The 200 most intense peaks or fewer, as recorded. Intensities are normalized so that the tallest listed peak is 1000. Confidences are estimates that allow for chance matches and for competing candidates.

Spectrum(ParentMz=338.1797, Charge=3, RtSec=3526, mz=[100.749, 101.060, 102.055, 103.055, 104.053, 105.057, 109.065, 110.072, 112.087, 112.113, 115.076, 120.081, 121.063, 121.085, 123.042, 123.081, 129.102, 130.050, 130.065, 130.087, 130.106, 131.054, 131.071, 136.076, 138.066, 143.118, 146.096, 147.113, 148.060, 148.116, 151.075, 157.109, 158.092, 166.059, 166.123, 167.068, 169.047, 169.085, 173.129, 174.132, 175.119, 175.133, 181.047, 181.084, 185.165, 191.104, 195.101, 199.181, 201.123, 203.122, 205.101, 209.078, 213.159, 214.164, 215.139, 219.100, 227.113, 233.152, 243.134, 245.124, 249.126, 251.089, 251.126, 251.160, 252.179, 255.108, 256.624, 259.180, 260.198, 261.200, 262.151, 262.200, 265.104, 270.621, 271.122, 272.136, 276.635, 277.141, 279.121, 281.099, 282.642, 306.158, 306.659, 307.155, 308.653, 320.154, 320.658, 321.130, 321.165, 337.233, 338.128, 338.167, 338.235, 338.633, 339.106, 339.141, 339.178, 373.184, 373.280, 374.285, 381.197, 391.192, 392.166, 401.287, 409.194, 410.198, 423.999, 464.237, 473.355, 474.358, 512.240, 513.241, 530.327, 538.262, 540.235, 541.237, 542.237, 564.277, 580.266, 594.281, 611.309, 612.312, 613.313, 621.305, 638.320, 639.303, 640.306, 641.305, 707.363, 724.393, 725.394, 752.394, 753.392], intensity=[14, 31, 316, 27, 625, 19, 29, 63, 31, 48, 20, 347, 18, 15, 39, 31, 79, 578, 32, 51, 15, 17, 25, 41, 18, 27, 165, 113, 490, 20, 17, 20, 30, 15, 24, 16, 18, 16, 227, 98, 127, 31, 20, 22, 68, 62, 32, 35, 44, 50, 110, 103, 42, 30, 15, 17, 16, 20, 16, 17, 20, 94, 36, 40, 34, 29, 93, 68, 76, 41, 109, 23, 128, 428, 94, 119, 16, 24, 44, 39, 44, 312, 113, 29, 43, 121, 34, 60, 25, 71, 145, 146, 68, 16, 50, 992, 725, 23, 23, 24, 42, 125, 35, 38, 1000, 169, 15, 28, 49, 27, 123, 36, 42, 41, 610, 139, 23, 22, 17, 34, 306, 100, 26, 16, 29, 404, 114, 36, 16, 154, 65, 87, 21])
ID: RDHMVLLE 98%
Modified residues: none | Formula: C43H73N13O13S | Calculated mass: 1011.5172 Da | Precursor error: +0.1 ppm | Matched intensity: 50% | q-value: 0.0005 | Protein: Green fluorescent protein (GFP, P42212) | Location: 215-222 | Taxon: Aequorea victoria | Peptide ends: one end was not made by the enzyme
Interpreted peaks: 148.060 y1+ +E | 272.136 b2+ +RD | 409.194 b3+ +H | 205.101 b3++ | 540.235 b4+ +M | 270.621 b4++ | 639.303 b5+ +V | 320.154 b5++ | 752.394 b6+ +L | 130.050 y1-H2O+ | 243.134 y2-H2O+ | 255.108 b2-NH3+ | 392.166 b3-NH3+ | 381.197 a3+ | 512.240 a4+ | 611.309 a5+ | 724.393 a6+ | 185.165 VL-CO internal | 213.159 VL internal | 102.055 imm E | 104.053 imm M | 110.072 imm H | 112.087 imm R-NH3 | 105.057 imm M 13C | 271.122 b4++ 13C | 320.658 b5++ 13C | 410.198 b3+ 13C | 513.241 a4+ 13C | 541.237 b4+ 13C | 542.237 b4+ 13C2 | 612.312 a5+ 13C | 613.313 a5+ 13C2 | 640.306 b5+ 13C | 641.305 b5+ 13C2 | 725.394 a6+ 13C | 753.392 b6+ 13C

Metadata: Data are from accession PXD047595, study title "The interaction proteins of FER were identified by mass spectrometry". The biological source of the sample is Arabidopsis thaliana. The sample: genotype: FER-GFP transgenic; treatment: FER-GFP pull-down. The proteins had been digested by trypsin. Tandem mass spectra were obtained on Q Exactive Plus by means of HCD fragmentation.